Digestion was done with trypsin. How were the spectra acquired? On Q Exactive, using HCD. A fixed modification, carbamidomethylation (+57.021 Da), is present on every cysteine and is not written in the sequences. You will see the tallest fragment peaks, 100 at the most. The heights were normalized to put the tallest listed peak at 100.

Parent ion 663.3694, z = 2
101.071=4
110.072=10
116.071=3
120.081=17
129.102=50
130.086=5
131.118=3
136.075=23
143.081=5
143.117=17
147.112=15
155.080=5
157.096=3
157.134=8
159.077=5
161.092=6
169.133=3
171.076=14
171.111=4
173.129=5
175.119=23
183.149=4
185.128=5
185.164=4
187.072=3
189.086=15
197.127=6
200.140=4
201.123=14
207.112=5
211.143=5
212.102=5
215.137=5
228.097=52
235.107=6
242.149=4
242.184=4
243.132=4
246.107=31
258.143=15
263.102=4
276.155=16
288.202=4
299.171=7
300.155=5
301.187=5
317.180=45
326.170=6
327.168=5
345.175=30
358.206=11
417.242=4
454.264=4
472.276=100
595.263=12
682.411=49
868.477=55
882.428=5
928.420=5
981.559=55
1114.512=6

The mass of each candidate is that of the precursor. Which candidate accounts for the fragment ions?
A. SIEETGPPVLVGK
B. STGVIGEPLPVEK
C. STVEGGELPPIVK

B (STGVIGEPLPVEK).

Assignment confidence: near certain, 99%
Fragment ions: [(472.276, "y4"), (868.477, "y8"), (981.559, "y9"), (228.097, "b3-H2O"), (129.102, "y1-H2O"), (682.411, "y6"), (317.180, "a4"), (246.107, "b3"), (345.175, "b4"), (143.117, "int(IG-CO)"), (276.155, "y2"), (147.112, "y1"), (189.086, "b2"), (258.143, "y2-H2O"), (171.076, "b2-H2O"), (197.127, "int(PV)"), (326.170, "int(PVE)"), (161.092, "a2"), (159.077, "int(TG)"), (327.168, "b4-H2O"), (300.155, "int(IGE)"), (211.143, "int(PL)"), (130.086, "y1-NH3"), (183.149, "int(PL-CO)"), (454.264, "y4-H2O"), (171.111, "int(IG)"), (187.072, "int(GE)"), (169.133, "int(PV-CO)"), (157.096, "int(GV)")]